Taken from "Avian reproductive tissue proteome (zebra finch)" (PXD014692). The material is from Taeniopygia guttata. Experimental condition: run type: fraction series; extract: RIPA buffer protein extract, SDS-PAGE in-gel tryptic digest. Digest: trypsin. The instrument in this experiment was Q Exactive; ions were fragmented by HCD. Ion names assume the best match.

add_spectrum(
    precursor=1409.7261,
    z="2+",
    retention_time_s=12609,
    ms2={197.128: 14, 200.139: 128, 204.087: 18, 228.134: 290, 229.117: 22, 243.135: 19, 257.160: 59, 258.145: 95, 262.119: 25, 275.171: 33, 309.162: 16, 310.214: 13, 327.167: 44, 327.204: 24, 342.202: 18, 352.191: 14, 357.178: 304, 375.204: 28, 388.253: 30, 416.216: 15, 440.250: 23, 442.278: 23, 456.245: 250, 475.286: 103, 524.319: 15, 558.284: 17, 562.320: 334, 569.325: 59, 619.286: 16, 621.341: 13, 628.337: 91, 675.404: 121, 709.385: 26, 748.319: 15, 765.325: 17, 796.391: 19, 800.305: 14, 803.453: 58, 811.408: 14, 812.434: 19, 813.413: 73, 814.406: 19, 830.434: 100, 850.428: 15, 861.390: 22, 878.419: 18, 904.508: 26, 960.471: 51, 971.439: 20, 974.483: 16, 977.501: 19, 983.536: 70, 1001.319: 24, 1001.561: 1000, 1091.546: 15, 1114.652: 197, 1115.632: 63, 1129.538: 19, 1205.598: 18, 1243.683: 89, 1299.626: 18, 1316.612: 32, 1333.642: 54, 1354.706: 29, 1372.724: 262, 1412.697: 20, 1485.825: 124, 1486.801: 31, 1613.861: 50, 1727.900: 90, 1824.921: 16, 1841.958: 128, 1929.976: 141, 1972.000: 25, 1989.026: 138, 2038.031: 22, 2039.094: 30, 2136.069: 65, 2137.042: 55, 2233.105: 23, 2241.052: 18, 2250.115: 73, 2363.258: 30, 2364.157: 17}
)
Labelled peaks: y2 +QK = 275.17 | y3 +L = 388.25 | y4 +S = 475.29 | y5 +S = 562.32 | y6 +I = 675.40 | y7 +Q = 803.45 | y8 +T = 904.51 | y9 +P = 1001.56 | y10 +L = 1114.65 | y11 +E = 1243.68 | y12 +E = 1372.72 | y13 +I = 1485.83 | y14 +Q = 1613.86 | y15 +N = 1727.90 | y16 +N = 1841.96 | y17 +F = 1989.03 | y18 +F = 2136.07 | y19 +N = 2250.12 | y20 +L = 2363.26 | b2 +NI = 228.13 | b3 +E = 357.18 | b4 +V = 456.25 | b5 +L = 569.33 | b7 +NF = 830.43 | b8 +F = 977.50 | b9 +N = 1091.55 | b10 +N = 1205.60 | b11 +Q = 1333.64 | y2-H2O = 257.16 | y2-NH3 = 258.15 | y9-H2O = 983.54 | y12-H2O = 1354.71 | y16-NH3 = 1824.92 | y17-NH3 = 1972.00 | y19-NH3 = 2233.11 | b7-H2O = 812.43 | b7-NH3 = 813.41 | b8-NH3 = 960.47 | b11-NH3 = 1316.61 | a2 = 200.14 | internal-EV = 229.12 | internal-IE = 243.14 | internal-NF = 262.12 | internal-PTQ = 327.17 | internal-VLN = 327.20 | internal-IEV = 342.20 | internal-LNF = 375.20 | internal-QISS = 416.22 | internal-LPTQ = 440.25
Call: NIEVLNFFNNQIEELPTQISSLQK (good)
Mods: none
Calculated monoisotopic mass: 2817.4549 Da
Error: -6.1 ppm
Bond coverage: 21 of 23
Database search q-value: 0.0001
Species: Taeniopygia guttata
Neutral mass: 2817.438 Da